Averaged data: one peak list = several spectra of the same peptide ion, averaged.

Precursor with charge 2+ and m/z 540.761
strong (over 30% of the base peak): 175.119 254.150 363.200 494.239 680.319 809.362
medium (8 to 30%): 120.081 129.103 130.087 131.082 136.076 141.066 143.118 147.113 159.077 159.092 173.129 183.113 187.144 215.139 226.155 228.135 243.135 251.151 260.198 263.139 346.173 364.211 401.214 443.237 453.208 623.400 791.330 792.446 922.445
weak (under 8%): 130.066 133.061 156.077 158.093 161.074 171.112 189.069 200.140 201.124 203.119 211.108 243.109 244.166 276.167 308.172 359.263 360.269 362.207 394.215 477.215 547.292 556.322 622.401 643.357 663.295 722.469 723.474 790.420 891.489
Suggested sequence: GTIEWMSTR - 0.99
Modified residues: none | Elemental formula: C46H73N13O15S | Species: Escherichia coli
Ions assigned: y1 +R = 175.119, y2 +T = 276.167, y3 +S = 363.200, y4 +M = 494.239, y5 +W = 680.319, y6 +E = 809.362, y7 +I = 922.445, b2 +GT = 159.077, y1-17 = 158.093, y3-17 = 346.173, y4-17 = 477.215, y5-17 = 663.295, b2-18 = 141.066, b3-18 = 254.150, a2 = 131.082, a3 = 244.166, int(TI-28) = 187.144, int(TI) = 215.139, int(IE) = 243.135, Imm-W = 159.092

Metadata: Species: Escherichia coli. Ion dissociation was performed by HCD.